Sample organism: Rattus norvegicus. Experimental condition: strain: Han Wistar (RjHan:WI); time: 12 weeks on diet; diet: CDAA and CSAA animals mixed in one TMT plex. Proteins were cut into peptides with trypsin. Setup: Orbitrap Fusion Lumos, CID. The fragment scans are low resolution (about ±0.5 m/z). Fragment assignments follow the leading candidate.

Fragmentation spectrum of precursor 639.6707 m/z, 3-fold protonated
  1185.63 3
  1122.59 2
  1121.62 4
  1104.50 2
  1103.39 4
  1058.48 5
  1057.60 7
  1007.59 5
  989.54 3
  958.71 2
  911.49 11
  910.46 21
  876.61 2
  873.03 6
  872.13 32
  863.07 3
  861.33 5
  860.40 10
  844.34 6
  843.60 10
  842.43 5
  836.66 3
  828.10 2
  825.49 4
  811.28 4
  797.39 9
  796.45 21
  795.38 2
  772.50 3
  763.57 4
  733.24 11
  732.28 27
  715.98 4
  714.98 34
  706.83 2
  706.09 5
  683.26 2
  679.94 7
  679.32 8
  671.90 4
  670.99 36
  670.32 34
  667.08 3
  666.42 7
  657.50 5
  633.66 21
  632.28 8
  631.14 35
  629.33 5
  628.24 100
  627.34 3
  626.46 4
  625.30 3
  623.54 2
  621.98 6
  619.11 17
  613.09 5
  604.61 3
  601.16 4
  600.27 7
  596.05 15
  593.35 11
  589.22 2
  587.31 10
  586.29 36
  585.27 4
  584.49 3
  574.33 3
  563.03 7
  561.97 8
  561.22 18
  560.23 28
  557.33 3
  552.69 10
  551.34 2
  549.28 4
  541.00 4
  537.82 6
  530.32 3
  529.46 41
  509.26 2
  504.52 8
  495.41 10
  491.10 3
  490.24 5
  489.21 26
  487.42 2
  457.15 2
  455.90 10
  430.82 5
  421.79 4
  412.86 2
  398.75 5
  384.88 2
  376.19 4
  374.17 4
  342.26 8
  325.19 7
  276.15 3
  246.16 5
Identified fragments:
* 246.16 = y2
* 342.26 = b5^2+
* 374.17 = y3
* 430.82 = y8^2+
* 455.90 = b7^2+
* 489.21 = y4
* 490.24 = y4 isotope
* 495.41 = y9-H2O^2+
* 504.52 = y9^2+
* 529.46 = b8^2+
* 552.69 = y10-NH3^2+ or y10-H2O^2+
* 560.23 = y5
* 586.29 = b4
* 587.31 = b4 isotope
* 593.35 = b9^2+
* 631.14 = y6
* 632.28 = y6 isotope
* 633.66 = p-H2O^3+
* 670.32 = b11-H2O^2+
* 679.32 = b11^2+
* 683.26 = b5
* 714.98 = b12^2+
* 732.28 = y7
* 733.24 = y7 isotope
* 796.45 = b6
* 797.39 = b6 isotope
* 860.40 = y8
* 861.33 = y8 isotope
* 872.13 = b15^2+
* 910.46 = b7
* 911.49 = b7 isotope
* 1057.60 = b8
* 1058.48 = b8 isotope
* 1185.63 = b9
Leading candidate: [+229.1629]-GGLEPINFQTAADQAR
Conf.: almost certain, 99%
Modified residues: a TMT 6/10/11-plex tag on the N-terminus
Elemental formula: C80[13C]4H134N23[15N]O27
Calculated monoisotopic mass: 1915.9955 Da
Cleavages seen: 12 of 15
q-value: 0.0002
Source protein: Ovalbumin (SERPINB14, P01012)
Protein positions: 128-143
Observed mass: 1915.990 Da
Order not fixed by the main ion series: G1-E4